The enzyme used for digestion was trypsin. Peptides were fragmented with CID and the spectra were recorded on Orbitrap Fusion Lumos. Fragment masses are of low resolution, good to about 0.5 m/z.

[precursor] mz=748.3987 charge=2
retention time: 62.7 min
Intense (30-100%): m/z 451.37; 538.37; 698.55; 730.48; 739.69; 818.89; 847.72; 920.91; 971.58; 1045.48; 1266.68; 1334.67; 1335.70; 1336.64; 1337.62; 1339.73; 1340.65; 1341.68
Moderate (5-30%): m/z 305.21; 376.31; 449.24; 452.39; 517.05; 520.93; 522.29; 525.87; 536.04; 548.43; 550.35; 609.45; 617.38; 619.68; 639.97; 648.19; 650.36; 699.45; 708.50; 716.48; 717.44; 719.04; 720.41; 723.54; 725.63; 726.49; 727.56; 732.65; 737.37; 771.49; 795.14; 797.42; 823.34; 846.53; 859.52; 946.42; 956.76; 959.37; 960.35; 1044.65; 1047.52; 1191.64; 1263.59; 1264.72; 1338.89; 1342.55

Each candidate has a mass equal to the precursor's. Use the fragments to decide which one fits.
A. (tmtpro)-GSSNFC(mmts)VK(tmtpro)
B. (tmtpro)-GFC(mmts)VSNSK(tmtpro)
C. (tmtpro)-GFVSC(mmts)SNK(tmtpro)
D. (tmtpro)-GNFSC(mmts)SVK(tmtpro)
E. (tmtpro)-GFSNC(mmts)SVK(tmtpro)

(tmtpro)-GSSNFC(mmts)VK(tmtpro), listed as A. Matching the b and y ions to the spectrum gives 12 for A, 4 for B, 2 for C, 5 for D and 5 for E.

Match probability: 0.99
Labelled peaks: [(449.24, "b2"), (451.37, "y1"), (452.39, "y1 13C"), (550.35, "y2"), (650.36, "b4"), (739.69, "parent-H2O++"), (797.42, "b5"), (846.53, "y4"), (946.42, "b6"), (960.35, "y5"), (1045.48, "b7"), (1047.52, "y6")]